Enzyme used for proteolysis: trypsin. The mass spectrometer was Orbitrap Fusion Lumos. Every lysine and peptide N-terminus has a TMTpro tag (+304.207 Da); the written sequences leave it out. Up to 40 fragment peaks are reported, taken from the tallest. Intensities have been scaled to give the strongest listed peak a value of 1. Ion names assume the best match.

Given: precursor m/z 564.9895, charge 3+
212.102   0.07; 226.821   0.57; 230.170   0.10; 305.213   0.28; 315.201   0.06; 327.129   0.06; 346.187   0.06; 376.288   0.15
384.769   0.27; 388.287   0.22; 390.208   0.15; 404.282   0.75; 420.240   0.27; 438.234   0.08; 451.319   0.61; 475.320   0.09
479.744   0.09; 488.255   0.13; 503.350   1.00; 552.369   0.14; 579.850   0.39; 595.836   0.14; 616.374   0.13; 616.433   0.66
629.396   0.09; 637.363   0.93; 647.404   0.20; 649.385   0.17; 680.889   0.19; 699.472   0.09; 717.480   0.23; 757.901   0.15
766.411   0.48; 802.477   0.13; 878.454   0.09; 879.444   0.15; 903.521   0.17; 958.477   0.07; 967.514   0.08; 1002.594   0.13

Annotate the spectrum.
390.21 y4 | 616.37 y6 | 802.48 y8 | 903.52 y9 | 1002.59 y10 | 579.85 y11(2+) | 637.36 y12(2+) | 420.24 b1 | 346.19 b3(2+) | 595.84 b8(2+) | 680.89 b10(2+) | 305.21 tag ion

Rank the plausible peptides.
{"DDRVTSVLIGASR": 0.99}

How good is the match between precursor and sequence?
A theoretical m/z of 564.9903 puts the error at -1.4 ppm.

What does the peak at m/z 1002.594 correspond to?
Peak m/z 1002.594 -> y10: the last 10 residues (VTSVLIGASR), charge 1+.

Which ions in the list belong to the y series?
y4, y6, y8, y9, y10, y11 and y12.